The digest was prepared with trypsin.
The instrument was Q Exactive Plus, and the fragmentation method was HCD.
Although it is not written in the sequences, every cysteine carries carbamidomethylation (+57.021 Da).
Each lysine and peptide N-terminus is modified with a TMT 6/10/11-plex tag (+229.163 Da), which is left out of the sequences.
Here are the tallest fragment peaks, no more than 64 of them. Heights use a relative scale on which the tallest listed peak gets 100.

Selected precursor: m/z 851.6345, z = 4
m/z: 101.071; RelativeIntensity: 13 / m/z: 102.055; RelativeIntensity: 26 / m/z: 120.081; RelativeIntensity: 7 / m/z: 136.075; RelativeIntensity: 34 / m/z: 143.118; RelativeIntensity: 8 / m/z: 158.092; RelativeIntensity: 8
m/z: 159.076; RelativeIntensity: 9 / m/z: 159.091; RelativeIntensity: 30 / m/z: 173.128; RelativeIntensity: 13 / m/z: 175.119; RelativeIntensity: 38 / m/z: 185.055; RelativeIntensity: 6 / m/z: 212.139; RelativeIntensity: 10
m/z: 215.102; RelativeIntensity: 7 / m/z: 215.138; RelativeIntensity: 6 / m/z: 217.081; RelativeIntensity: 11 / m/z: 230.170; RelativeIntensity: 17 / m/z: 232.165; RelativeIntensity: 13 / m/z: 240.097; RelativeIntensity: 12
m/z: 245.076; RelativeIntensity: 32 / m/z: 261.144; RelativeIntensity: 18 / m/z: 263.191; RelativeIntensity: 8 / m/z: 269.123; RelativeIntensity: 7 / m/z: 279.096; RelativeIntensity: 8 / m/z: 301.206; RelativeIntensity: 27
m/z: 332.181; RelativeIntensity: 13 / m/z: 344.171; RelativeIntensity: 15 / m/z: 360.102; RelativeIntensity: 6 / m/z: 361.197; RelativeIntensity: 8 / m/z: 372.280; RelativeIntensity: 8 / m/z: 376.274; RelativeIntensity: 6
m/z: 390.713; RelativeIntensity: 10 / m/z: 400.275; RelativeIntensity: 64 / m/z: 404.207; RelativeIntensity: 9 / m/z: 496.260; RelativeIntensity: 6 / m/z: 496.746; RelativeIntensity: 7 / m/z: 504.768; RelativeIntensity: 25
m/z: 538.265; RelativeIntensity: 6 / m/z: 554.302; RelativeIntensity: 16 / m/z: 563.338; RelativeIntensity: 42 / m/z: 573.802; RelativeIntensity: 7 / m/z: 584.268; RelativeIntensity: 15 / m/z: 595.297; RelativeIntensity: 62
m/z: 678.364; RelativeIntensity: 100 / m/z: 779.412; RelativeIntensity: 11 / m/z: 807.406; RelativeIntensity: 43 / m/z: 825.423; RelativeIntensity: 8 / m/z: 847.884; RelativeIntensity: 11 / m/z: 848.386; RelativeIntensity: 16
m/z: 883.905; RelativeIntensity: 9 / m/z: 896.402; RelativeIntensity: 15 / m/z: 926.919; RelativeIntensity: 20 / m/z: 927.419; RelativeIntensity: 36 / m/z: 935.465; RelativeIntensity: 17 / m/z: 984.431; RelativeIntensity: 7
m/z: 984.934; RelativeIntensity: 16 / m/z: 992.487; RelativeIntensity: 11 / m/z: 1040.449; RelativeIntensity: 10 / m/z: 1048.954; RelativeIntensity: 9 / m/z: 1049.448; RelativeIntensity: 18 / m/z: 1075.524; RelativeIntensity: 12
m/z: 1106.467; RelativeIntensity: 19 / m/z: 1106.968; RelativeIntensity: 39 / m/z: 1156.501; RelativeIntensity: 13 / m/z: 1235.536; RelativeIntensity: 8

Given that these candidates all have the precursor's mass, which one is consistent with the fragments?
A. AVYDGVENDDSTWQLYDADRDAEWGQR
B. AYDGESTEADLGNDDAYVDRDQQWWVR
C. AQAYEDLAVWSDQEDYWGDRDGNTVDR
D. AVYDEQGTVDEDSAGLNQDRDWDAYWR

Candidate D.

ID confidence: 0.99
Fragment ions: 678.364 = b4, 400.275 = b2, 595.297 = y4, 807.406 = b5, 563.338 = b3, 1106.968 = y18^2+ 13C, 175.119 = y1, 927.419 = y15^2+ 13C, 136.075 = Imm-Y, 245.076 = int DE, 159.091 = Imm-W, 301.206 = b1, 102.055 = Imm-E, 926.919 = y15^2+, 1106.467 = y18^2+, 1049.448 = y17^2+ 13C, 230.170 = intact tag, 935.465 = b6, 848.386 = y13^2+ 13C, 984.934 = y16^2+ 13C, 344.171 = y2-17, 896.402 = y6, 584.268 = y8^2+, 101.071 = Imm-Q, 1075.524 = b8-18, 217.081 = int DE-28, 779.412 = a5, 847.884 = y13^2+, 992.487 = b7, 1040.449 = y17-17^2+, 159.076 = int GT, 1048.954 = y17^2+, 372.280 = a2, 279.096 = int YD, 158.092 = y1-17, 361.197 = y2, 984.431 = y16^2+, 215.102 = int VD, 360.102 = int DED